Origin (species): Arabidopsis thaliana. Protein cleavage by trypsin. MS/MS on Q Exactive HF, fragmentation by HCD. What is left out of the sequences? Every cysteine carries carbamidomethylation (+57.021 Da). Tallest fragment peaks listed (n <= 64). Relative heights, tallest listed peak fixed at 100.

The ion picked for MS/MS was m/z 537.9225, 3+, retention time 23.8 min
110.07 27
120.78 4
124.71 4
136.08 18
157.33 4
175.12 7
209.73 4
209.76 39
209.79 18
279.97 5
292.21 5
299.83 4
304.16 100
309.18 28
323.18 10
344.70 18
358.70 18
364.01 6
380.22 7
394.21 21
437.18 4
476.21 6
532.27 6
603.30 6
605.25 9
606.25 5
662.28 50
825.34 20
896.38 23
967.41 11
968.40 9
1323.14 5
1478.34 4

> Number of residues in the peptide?
The peptide is 14 residues long.

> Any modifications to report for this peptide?
Modified: yes (deamidation on N12).

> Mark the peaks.
y1 at 175.12; y2 at 304.16; y4 at 476.21; y5 at 605.25; y6 at 662.28; y7 at 825.34; y8 at 896.38; y9 at 967.41; b4 at 532.27; b5^2 at 323.18; b6^2 at 358.70; b7^2 at 394.21; imm H at 110.07; imm Y at 136.08

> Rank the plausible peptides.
{"HKEHIAAYGEGN[+0.9840]ER": 0.99}

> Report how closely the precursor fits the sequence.
Since the calculated m/z is 537.9219, the error works out to +1.2 ppm.